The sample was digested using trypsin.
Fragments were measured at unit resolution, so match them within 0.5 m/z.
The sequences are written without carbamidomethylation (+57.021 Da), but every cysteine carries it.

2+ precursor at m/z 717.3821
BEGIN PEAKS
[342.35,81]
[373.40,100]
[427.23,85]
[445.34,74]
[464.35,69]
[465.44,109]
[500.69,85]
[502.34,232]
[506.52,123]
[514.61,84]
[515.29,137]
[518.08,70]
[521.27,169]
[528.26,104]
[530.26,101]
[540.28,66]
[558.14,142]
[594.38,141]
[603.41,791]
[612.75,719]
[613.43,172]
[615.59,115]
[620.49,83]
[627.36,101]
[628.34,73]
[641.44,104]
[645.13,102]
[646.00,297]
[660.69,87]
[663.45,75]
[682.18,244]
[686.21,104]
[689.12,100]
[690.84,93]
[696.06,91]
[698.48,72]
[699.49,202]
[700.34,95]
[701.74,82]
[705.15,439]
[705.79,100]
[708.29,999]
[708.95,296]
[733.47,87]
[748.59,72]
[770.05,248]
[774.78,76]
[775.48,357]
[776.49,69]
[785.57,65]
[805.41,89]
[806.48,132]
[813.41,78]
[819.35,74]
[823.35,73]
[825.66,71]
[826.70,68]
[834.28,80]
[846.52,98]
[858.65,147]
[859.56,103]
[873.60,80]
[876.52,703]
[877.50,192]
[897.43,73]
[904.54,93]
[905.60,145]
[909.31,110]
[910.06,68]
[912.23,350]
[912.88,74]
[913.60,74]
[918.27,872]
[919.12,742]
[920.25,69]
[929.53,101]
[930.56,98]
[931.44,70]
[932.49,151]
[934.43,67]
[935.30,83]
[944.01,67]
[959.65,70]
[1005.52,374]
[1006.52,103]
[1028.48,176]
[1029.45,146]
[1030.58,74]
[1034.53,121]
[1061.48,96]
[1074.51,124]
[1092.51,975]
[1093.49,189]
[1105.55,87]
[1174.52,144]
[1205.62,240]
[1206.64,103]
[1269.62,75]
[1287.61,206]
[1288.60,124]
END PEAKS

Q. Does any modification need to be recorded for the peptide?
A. The answer is no.

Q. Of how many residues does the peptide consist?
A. Number of residues: 12.

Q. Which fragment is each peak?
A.
b3 342.35
y3 373.40
y4 502.34
a5 530.26
b5-H2O 540.28
b5 558.14
y10^2 603.41
parent-H2O^2 708.29
y6 775.48
y6+i 776.49
b7 819.35
y7 876.52
y7+i 877.50
b8 932.49
y8 1005.52
y8+i 1006.52
b9 1061.48
y9-H2O 1074.51
y9 1092.51
y9+i 1093.49
b10 1174.52
y10 1205.62
y10+i 1206.64
b11-H2O 1269.62
b11 1287.61
b11+i 1288.60

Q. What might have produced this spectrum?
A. IDISETCIELLK
Match confidence: firm, 99%
Other candidates: -

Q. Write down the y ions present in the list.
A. y3, y4, y6, y7, y8, y9 and y10.